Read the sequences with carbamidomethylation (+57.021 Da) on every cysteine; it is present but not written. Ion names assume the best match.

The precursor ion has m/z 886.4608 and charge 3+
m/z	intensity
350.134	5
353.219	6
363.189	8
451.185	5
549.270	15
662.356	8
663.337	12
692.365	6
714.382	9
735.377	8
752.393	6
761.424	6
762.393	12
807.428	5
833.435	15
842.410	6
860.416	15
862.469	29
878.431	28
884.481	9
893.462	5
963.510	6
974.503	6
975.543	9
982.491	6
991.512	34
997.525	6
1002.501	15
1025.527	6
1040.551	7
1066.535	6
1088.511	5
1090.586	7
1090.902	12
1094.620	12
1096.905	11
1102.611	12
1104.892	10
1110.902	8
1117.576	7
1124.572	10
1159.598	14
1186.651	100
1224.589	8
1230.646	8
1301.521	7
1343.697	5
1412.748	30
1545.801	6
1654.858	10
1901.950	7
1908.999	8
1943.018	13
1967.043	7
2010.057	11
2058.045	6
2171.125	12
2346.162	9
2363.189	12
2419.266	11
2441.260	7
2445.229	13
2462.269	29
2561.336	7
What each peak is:
ion	m/z
y9	1102.611
y17	1943.018
y18	2058.045
y19	2171.125
y7-H2O	884.481
Peptide: SKGN(deam)VIDPLDMVDGISLEDLLEKR, probability 0.50; else SGVLSTAMSFLGLYRDPTVAEVTSR, probability 0.15; else SKGNVIDPLDMVDGISLEDLLEKR with an M+1 precursor, probability 0.10

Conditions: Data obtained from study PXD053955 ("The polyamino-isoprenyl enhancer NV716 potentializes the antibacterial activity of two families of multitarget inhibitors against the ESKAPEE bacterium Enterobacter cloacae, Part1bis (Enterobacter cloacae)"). The sample material stems from Enterobacter cloacae. Cells treated overnight with probe plus NV716 were bead-lysed, clicked to desthiobiotin-PEG3-azide and enriched on streptavidin. Proteins ran briefly into a NuPAGE gel and were trypsin digested. LC-MS/MS ran on a Q Exactive Plus with HCD, label-free quantification. Protease for the digest: trypsin. MS used: Q Exactive Plus. The peak lists were processed by MaxQuant, which moves fragments of known charge to their 1+ m/z.